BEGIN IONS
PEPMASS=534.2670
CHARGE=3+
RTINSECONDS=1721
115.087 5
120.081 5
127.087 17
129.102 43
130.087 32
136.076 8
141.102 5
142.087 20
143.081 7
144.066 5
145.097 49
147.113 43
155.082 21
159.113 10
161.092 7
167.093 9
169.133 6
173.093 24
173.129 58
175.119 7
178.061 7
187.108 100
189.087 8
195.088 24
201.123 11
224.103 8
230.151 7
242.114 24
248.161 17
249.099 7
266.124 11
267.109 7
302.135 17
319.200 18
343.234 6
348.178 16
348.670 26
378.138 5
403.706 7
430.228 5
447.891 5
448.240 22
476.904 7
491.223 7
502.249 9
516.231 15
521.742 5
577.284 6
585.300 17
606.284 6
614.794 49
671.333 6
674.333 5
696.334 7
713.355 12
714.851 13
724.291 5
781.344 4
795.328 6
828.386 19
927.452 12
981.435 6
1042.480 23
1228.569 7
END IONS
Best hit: ATSIK(cm)DVDQHEATK - medium
Observed mass: 1599.779 Da
Matched peaks: {"y1-H2O": 129.10, "y1-NH3": 130.09, "a2": 145.10, "y1": 147.11, "b2-H2O": 155.08, "int(TS-CO)": 161.09, "b2": 173.09, "int(SI-CO)": 173.13, "int(TS)": 189.09, "int(SI)": 201.12, "y2-H2O": 230.15, "b3-H2O": 242.11, "y2": 248.16, "int(HE-H2O)": 249.10, "int(QH)": 266.12, "int(HE)": 267.11, "int(K(cm)D)": 302.14, "y3": 319.20, "y6-H2O²⁺": 348.18, "y6-NH3²⁺": 348.67, "y4-H2O": 430.23, "y11³⁺": 447.89, "y4": 448.24, "y12³⁺": 476.90, "int(SIK(cm)D)": 502.25, "int(K(cm)DVD)": 516.23, "y9²⁺": 521.74, "b10²⁺": 577.28, "y5": 585.30, "y10-NH3²⁺": 606.28, "y10²⁺": 614.79, "y11²⁺": 671.33, "b6": 674.33, "y6-NH3": 696.33, "y6": 713.36, "y12²⁺": 714.85, "y7": 828.39, "y8": 927.45, "y9": 1042.48, "y10": 1228.57}

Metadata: Species in the dataset: Caenorhabditis elegans and Homo sapiens. Proteins were subjected to digestion with trypsin. Precursors were fragmented using HCD; instrument: Q Exactive HF.